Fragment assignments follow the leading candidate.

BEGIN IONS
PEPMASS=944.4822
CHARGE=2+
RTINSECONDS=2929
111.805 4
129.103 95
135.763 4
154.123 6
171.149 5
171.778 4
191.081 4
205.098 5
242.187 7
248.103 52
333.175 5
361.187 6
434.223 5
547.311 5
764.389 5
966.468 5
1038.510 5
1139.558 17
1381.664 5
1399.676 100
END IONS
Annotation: 333.175 is y3 +GEK; 434.223 is y4 +T; 547.311 is y5 +L; 1038.510 is y9; 1139.558 is y10 +T; 1399.676 is y12 +PY; 764.389 is y13 2+ +K; 191.081 is b1 +(carb)-F; 248.103 is b2 +G; 361.187 is b3 +L; 129.103 is y1-H2O; 1381.664 is y12-H2O; 242.187 is int. LK
Best match: (carb)-FGLKPYTSFQELTGEK, fairly confident, 85%; else something unlisted, doubtful, 15%
Molecular formula: C87H130N20O27; Mass error: +4.5 ppm; Matched intensity: 90%; Bonds covered: 9 of 15; Organism: Mus musculus; Precursor neutral mass: 1886.950 Da; Residues whose order the peaks leave open: P5-Y6, S8-E11, G14-K16

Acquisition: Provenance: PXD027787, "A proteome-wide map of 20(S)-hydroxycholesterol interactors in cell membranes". The sample was taken from Mus musculus. Biotinylated probe pulldowns from NIH3T3 cell lysates; on-bead reduction, alkylation and trypsin digestion; C18 stage-tip desalting; TMT6/TMT10 labelling or label-free; Orbitrap Eclipse with real-time search and Q Exactive HF. The sample: strain: NIH3T3; material: cell lysate; extract: biotinylated 20(S)-hydroxycholesterol probe pulldown. The peptides come from proteins digested with trypsin. Fragmentation: HCD.